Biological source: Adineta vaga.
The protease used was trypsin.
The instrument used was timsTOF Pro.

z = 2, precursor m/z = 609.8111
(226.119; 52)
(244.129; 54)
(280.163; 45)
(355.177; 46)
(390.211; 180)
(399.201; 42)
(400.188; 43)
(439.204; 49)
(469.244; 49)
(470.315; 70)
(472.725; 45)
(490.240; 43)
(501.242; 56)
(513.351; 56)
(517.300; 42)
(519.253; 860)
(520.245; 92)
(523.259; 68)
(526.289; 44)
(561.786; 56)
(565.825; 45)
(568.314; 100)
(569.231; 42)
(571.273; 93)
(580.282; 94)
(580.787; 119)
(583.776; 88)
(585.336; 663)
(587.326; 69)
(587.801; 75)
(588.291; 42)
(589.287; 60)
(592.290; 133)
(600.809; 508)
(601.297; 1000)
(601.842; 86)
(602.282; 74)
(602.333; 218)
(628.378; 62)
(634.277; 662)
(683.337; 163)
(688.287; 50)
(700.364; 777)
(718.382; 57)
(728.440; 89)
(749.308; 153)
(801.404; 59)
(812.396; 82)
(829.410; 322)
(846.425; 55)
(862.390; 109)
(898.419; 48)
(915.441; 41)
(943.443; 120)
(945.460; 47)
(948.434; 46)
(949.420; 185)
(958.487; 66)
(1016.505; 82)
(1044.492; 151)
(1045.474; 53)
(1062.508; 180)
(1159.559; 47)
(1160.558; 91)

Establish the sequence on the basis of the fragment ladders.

The uncharged mass of the precursor at m/z 609.8111 (2+) is 1217.608 Da.

y ions in order from the C-terminus, measured from water plus a proton (19.018):
y(n) 390.211: +371.193 = a gap of unknown composition
y(n) 519.253: +129.042 = E
y(n) 634.277: +115.024 = D
y(n) 749.308: +115.031 = D
y(n) 862.390: +113.082 = L/I
y(n) 949.420: +87.030 = S
y(n) 1062.508: +113.088 = L/I
From the final y ion to the full peptide (MH+): 156.11 = R

From the N-terminus, the b series, with one proton (1.007) as its origin:
b(n) 470.315: +469.308 = a gap of unknown composition
b(n) 585.336: +115.021 = D
b(n) 700.364: +115.028 = D
b(n) 829.410: +129.046 = E
b(n) 943.443: +114.033 = N
b(n) 1044.492: +101.049 = T
Final b -> MH+ less water: 156.11 = R

Result: RLSIDDENTR, 1217.600 Da (calculated). Caveat: nothing in these steps tells L from I.

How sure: very high, 99%
Identified fragments:
ion	m/z
y3	390.21
b4	470.32
y4-18	501.24
y4	519.25
b5-17	568.31
b5	585.34
precursor-18^2+	600.81
precursor-17^2+	601.30
y5	634.28
b6-17	683.34
b6	700.36
y6	749.31
b7	829.41
y7	862.39
b8	943.44
y8	949.42
a9	1016.51
b9	1044.49
y9-17	1045.47
y9	1062.51